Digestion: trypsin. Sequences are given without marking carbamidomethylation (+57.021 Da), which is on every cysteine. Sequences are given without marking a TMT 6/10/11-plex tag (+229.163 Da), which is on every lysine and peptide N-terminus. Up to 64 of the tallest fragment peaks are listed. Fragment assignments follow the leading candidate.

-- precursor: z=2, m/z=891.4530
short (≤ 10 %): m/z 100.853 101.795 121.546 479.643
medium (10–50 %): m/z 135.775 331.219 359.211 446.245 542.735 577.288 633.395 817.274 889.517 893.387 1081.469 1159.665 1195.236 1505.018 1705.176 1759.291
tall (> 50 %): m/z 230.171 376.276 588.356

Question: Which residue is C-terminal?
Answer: Residue: lysine (K).

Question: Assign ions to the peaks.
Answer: y1 376.28; y3 588.36; y6 889.52; b1 359.21; b2 446.25; b3 577.29; b6 893.39; b8 1081.47; a1 331.22; whole tag 230.17

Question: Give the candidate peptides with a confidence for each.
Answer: {"ESMSNDTSLPDK": "99%"}

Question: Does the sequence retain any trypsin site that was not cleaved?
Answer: The peptide contains none.

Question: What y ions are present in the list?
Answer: y1, y3 and y6.

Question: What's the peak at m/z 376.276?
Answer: Assignment for m/z 376.276: y1, i.e. the last residue (K), charge 1+.

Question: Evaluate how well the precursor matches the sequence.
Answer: The m/z calculates to 891.4532, so the error is -0.2 ppm.